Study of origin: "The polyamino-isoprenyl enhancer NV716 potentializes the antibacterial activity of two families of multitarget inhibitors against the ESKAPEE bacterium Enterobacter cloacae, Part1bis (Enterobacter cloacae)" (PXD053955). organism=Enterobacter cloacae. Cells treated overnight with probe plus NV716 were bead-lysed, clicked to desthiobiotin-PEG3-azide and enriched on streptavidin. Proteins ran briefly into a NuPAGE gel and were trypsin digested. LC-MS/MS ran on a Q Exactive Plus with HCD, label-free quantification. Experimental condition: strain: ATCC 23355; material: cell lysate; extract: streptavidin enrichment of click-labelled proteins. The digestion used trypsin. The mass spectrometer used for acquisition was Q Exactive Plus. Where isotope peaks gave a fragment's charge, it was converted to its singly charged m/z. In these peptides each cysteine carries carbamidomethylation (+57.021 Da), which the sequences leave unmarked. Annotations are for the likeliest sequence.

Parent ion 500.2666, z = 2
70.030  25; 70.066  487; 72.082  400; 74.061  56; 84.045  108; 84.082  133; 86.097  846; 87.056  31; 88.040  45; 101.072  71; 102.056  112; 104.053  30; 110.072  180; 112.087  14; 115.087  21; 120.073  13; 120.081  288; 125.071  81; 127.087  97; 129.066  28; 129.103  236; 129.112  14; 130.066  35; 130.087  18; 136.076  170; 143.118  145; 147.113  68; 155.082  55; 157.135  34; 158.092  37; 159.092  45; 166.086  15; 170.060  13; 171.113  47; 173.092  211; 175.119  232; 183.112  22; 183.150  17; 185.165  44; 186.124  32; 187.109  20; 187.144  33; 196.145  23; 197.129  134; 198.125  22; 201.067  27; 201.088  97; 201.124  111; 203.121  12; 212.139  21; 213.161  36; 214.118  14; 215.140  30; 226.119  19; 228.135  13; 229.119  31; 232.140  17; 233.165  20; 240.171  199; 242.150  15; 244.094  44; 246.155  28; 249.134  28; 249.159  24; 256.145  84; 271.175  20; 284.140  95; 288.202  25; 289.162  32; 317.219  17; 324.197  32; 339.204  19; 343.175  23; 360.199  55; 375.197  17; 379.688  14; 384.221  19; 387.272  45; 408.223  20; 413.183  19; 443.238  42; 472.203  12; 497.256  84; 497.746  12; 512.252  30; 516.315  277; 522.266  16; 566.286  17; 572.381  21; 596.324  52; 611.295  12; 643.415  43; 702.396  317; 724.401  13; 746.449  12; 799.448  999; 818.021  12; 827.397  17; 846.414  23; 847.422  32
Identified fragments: 70.066: Imm-P; 72.082: Imm-V; 84.045: Imm-E-H2O; 86.097: Imm-L/I; 102.056: Imm-E; 112.087: Imm-R-NH3; 129.112: Imm-R; 158.092: y1-NH3; 159.092: Imm-W; 173.092: a2; 175.119: y1; 185.165: internal VL-CO; 201.088: b2; 201.124: internal EV-CO; 213.161: internal VL; 229.119: internal EV; 256.145: internal PW-CO; 271.175: y2-NH3; 284.140: internal PW; 288.202: y2; 387.272: y3; 413.183: internal EPW; 512.252: internal PWEV; 516.315: y4; 702.396: y5; 799.448: y6
Interpretation: AEPWEVLR
Reliability: firm, 99%
Competing matches: none found
PTMs: none
Elemental formula: C46H70N12O13
Calculated monoisotopic mass: 998.5185 Da
Precursor mass error: +0.1 ppm
Protein: ATP-binding protein (HWQ14_16315, A0A7H8UGQ3)
Protein positions: 401-408
Organism: Enterobacter cloacae